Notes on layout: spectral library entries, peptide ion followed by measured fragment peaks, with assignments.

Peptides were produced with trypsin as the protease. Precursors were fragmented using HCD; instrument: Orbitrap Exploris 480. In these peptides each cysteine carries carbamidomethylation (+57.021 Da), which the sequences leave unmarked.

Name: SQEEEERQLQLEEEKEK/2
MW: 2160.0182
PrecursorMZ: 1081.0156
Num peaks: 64
119.170 4
120.103 5
120.115 53
120.159 8
120.171 82
120.214 4
120.226 39
120.282 5
129.102 36 y_1-H2O
177.456 4
216.098 8 b_2
240.133 13
258.144 13 y_2-H2O
276.154 13 y_2
369.176 4 int EEK-H2O
387.185 5 int EEK
388.132 5 int EEE
404.249 27 y_3
515.275 5
516.224 4
533.292 21 y_4
534.305 5
629.290 6 b_10++
662.335 20 y_5
779.907 7 y_12++
791.375 13 y_6
844.440 5
844.928 6
879.404 5 b_14++
888.371 7 b_7
904.462 12 y_7
905.449 5
908.950 10 y_14++
943.446 6 b_15++
943.925 6
973.466 4 y_15++
993.965 5
994.452 5
998.956 11 b_16-H2O++
999.448 15 b_16-NH3++
1007.962 67 b_16++
1016.441 7
1016.967 28
1017.468 44
1032.523 7 y_8
1059.495 4
1063.492 7
1066.495 4
1072.022 49 prec-H2O++
1072.510 100 prec-NH3++
1073.488 24
1129.514 19 b_9
1257.571 21 b_10
1342.642 5
1370.652 20 b_11
1429.761 4 y_11
1499.698 24 b_12
1628.745 23 b_13
1630.719 6
1729.817 4
1757.802 23 b_14
1758.780 23
1759.729 8
1885.878 6 b_15
Confidence in the match: very high, 99%

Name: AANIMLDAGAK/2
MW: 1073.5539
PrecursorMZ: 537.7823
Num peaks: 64
101.071 8
102.055 6
104.053 54 immonium M
110.071 20
115.086 29 a_2
120.081 36
127.086 7
129.102 73 y_1-H2O
130.086 15 y_1-NH3
136.075 13
143.081 31 b_2
144.080 7
147.113 30 y_1
155.081 34
173.128 11
175.119 14
186.087 9
187.108 7
188.074 14
200.139 32 y_2-H2O
201.123 13 y_2-NH3
204.134 9
215.138 10
228.134 11
233.095 27
248.160 11
254.149 10
257.124 44 b_3
260.196 9
261.090 19
275.171 9 y_3
305.183 6
342.214 12
346.208 23 y_4
408.228 7
461.234 16 y_5
560.326 9
561.328 9
571.390 11
574.319 38 y_6
619.793 14
640.303 12
641.307 14
670.322 11
676.337 8
689.365 8
690.367 12
705.359 100 y_7
712.366 29
741.351 13
742.354 20
799.515 14
818.437 28 y_8
819.419 23
820.411 25
849.425 6
873.390 13
919.479 14
932.485 19 y_9
946.574 17
960.427 16
961.444 9
975.500 13
976.502 46
Confidence in the match: very high, 99%

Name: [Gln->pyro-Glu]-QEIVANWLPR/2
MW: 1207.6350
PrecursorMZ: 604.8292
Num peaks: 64
101.070 10 immonium Q
102.054 19 immonium E
110.071 7
120.080 21
129.102 39
130.086 7
136.075 35
143.117 9 int VA-CO
147.112 13
157.133 9
171.112 11 int VA
173.128 8
175.118 27 y_1
183.149 7
185.128 6
185.164 22 int IV-CO
186.123 8
187.071 5
199.179 15
200.138 7
201.123 10
213.159 9 int IV
215.138 6
227.175 7
244.092 8
255.144 8 y_2-NH3
272.170 58 y_2
284.197 6 int IVA
285.154 6 int VAN
288.202 7
326.170 14 a_3
354.164 34 b_3
355.269 5
385.255 24 y_3
401.285 12
425.238 15 a_4
453.231 27 b_4
470.298 5
514.370 7
524.270 9 b_5
571.396 81
577.296 6
596.307 6 prec-NH3++
650.347 6
670.459 8
685.374 46 y_5
739.392 8 y_6-NH3
740.380 9
741.359 10
756.410 100 y_6
784.417 7
784.518 5
785.410 5
793.421 5
800.405 24
816.496 8
824.378 13
825.402 6
855.476 29 y_7
857.463 5
879.455 6
924.466 6
1027.499 13
1141.540 13
Confidence in the match: high, 90%